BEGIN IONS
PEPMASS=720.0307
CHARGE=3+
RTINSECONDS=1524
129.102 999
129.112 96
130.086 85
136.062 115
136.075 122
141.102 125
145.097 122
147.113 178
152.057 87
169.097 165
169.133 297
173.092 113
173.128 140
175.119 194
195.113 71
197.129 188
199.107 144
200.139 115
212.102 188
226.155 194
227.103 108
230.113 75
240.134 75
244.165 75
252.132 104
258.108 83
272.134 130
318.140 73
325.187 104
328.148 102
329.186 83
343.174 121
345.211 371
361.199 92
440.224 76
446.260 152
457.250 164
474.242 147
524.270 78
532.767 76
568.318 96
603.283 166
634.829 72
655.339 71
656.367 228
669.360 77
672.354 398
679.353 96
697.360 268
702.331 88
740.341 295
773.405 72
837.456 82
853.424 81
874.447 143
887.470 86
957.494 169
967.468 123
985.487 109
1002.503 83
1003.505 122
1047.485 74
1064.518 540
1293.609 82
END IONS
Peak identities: 175.119 [y1], 474.242 [y4], 603.283 [y5], 740.341 [y6], 853.424 [y7], 967.468 [y8], 1064.518 [y9], 532.767 [y9^2+], 272.134 [b2], 343.174 [b3], 440.224 [b4], 568.318 [b5], 697.360 [b6], 1047.485 [y9-NH3], 212.102 [b4-NH3^2+], 679.353 [b6-H2O], 129.112 [a1], 325.187 [int PNL]
Best hit: RDAPKEPATQPNLHENNAR
Reliability: 99%
Molecular formula: C89H144N32O31; Share of listed intensity explained: 30%; Bonds covered: 12 of 18; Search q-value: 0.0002; Neutral mass: 2157.070 Da; Residues whose order the peaks leave open: R1-D2, P7-Q10, N16-A18

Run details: Recorded for this sample: material: conidial surface peptides (trypsin shaving); medium: potato dextrose agar. Proteolysis was carried out with trypsin. MS/MS acquired on Q Exactive HF.